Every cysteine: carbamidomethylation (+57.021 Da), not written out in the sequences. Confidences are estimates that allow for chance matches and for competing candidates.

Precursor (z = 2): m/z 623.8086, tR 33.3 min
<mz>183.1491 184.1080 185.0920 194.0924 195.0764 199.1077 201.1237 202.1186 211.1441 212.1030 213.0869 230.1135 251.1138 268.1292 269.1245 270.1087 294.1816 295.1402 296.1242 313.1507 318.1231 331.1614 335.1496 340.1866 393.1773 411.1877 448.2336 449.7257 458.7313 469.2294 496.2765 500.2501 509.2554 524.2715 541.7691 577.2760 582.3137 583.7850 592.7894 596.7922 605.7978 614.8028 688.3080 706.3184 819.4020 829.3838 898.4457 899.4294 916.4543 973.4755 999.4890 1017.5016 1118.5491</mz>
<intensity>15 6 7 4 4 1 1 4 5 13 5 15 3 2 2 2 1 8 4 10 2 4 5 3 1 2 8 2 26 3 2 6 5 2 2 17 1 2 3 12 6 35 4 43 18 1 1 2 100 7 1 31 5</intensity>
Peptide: QTTPIEELCR (0.99)
Theoretical neutral mass: 1245.6023 Da; Share of listed intensity explained: 83%; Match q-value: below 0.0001; Protein: non-specific serine/threonine protein kinase (CTHT_0045140, G0S9A6); Location: 225-234; Observed mass: 1245.603 Da; Order not fixed by the main ion series: C9-R10
Peaks accounted for:
| m/z | ion |
|---|---|
| 183.1491 | int. PI-CO |
| 199.1077 | int. TP |
| 202.1186 | a2 |
| 211.1441 | int. PI |
| 212.1030 | b2-H2O |
| 213.0869 | b2-NH3 |
| 230.1135 | b2 |
| 313.1507 | b3-H2O |
| 318.1231 | y2-NH3 |
| 331.1614 | b3 |
| 335.1496 | y2 |
| 340.1866 | int. PIE |
| 411.1877 | b4-NH3 |
| 448.2336 | y3 |
| 449.7257 | y7-H2O^2 |
| 458.7313 | y7^2 |
| 469.2294 | int. PIEE |
| 500.2501 | y8-H2O^2 |
| 509.2554 | y8^2 |
| 524.2715 | b5-NH3 |
| 577.2760 | y4 |
| 582.3137 | int. PIEEL |
| 614.8028 | precursor-H2O^2 |
| 688.3080 | y5-H2O |
| 706.3184 | y5 |
| 819.4020 | y6 |
| 898.4457 | y7-H2O |
| 899.4294 | y7-NH3 |
| 916.4543 | y7 |
| 999.4890 | y8-H2O |
| 1017.5016 | y8 |
| 1118.5491 | y9 |

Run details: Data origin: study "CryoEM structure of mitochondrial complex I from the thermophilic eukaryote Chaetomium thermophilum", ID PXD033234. The sample was obtained from Thermochaetoides thermophila. The sample: material: purified mitochondrial complex I. Digested with trypsin. Tandem mass spectra were obtained on Orbitrap Fusion Lumos by means of HCD fragmentation.